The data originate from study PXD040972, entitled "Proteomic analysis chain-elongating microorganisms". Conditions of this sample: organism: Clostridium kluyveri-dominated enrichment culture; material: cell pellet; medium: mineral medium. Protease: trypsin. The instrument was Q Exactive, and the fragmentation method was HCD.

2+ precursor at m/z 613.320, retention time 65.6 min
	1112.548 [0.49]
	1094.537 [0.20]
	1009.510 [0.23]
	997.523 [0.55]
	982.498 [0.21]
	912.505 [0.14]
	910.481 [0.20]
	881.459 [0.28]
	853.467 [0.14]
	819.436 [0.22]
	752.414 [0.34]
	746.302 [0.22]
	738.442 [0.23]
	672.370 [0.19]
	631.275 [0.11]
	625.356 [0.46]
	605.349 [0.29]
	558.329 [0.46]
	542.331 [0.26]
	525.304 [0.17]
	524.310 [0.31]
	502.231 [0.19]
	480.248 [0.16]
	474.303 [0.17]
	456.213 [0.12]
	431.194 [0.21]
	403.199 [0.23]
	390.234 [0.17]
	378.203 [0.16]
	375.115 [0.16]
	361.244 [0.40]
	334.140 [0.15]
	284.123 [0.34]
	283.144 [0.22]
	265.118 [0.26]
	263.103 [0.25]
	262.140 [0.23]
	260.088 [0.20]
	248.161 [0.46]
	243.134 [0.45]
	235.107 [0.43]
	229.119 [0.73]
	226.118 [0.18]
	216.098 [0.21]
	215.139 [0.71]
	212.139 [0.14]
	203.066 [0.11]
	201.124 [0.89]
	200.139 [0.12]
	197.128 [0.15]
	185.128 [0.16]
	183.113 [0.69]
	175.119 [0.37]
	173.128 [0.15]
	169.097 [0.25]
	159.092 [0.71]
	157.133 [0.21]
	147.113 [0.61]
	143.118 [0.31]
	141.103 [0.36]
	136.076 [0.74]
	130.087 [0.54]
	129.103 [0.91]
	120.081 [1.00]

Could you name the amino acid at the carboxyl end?
Lysine [K].

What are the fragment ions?
129.103 -> y1-H2O; 130.087 -> y1-NH3; 136.076 -> imm Y; 147.113 -> y1; 201.124 -> a2; 229.119 -> b2; 248.161 -> y2; 260.088 -> DSG internal; 361.244 -> y3; 375.115 -> DSGD internal; 378.203 -> ITY internal; 524.310 -> y4; 625.356 -> y5; 738.442 -> y6; 853.467 -> y7; 910.481 -> y8; 997.523 -> y9; 1094.537 -> y10-H2O; 1112.548 -> y10

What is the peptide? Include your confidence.
IDSGDITYLTK
P(correct): 99%
Runners-up: none close

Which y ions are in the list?
y1, y2, y3, y4, y5, y6, y7, y8, y9 and y10.

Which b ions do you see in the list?
b2.

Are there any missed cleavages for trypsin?
Missed cleavages: none.